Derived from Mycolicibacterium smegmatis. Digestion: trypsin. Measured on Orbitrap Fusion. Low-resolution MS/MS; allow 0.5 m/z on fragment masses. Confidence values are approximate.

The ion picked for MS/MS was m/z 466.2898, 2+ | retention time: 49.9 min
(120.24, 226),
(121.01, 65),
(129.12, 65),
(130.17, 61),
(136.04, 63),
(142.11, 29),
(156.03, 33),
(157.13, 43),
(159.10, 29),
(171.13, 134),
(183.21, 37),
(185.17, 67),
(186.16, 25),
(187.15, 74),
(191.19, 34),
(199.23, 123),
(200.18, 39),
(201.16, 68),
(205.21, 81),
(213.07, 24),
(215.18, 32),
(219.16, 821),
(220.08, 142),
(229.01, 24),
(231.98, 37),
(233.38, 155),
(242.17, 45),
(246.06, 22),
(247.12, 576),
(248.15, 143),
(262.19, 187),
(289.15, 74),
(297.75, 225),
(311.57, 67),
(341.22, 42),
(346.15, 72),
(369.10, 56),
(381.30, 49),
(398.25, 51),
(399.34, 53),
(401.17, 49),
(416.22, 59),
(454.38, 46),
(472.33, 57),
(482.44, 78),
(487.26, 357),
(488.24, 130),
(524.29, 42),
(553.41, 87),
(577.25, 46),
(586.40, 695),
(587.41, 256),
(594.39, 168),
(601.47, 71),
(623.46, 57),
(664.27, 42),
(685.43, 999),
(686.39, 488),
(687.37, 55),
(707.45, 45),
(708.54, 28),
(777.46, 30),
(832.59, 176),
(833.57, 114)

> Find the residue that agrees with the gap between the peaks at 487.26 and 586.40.
The gap comes to 99.14. The residue that fits is valine (V), residue mass 99.07.

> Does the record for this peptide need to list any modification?
No modification to report.

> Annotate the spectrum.
120.24 imm(F)
157.13 y1-H2O
219.16 a2
247.12 b2
346.15 b3
398.25 y3-H2O
416.22 y3
487.26 y4
488.24 y4 isotope
586.40 y5
587.41 y5 isotope
685.43 y6
686.39 y6 isotope
832.59 y7
833.57 y7 isotope

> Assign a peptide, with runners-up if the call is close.
VFVVAQIR, 0.99

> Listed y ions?
y3, y4, y5, y6 and y7.